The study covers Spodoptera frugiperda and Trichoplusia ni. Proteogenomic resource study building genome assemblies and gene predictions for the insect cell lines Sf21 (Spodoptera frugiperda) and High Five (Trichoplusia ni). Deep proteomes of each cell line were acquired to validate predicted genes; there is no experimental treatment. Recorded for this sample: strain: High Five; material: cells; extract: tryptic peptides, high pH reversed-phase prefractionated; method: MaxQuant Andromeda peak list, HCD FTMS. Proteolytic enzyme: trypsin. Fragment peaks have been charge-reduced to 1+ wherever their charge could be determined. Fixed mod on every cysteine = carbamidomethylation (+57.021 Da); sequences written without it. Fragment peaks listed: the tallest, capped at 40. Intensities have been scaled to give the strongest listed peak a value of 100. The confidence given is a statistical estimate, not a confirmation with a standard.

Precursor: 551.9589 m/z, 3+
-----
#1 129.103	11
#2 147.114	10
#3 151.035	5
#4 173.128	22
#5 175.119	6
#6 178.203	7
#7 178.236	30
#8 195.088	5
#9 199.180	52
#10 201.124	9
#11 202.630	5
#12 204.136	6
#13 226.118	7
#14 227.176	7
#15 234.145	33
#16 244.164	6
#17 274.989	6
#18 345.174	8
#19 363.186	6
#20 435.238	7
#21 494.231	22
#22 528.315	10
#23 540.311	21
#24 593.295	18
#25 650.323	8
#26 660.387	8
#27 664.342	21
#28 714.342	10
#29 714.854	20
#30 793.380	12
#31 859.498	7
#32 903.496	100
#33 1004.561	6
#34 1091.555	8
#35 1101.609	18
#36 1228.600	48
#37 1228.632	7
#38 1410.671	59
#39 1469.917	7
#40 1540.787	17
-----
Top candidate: LLQAHGLQEAVMESK
Estimated confidence: near certain
Modifications: none
Formula: C71H120N20O23S
Calculated monoisotopic mass: 1652.8556 Da
Intensity explained: 52%
Cleavages seen: 12 of 14
Protein match: Tubulin--tyrosine ligase-like protein 5 (LOC113504710, A0A7E5WQ87)
Order taken from the database: G6-Q8
Interpreted peaks:
ion	m/z
y1-H2O	129.103
y1	147.114
int. HG	195.088
a2	199.180
b2	227.176
y2	234.145
y3-H2O	345.174
y3	363.186
y4	494.231
y5	593.295
y12²⁺	650.323
y6	664.342
y13²⁺	714.342
y7	793.380
y10	1091.555
y11	1228.600
y13-NH3	1410.671
y14	1540.787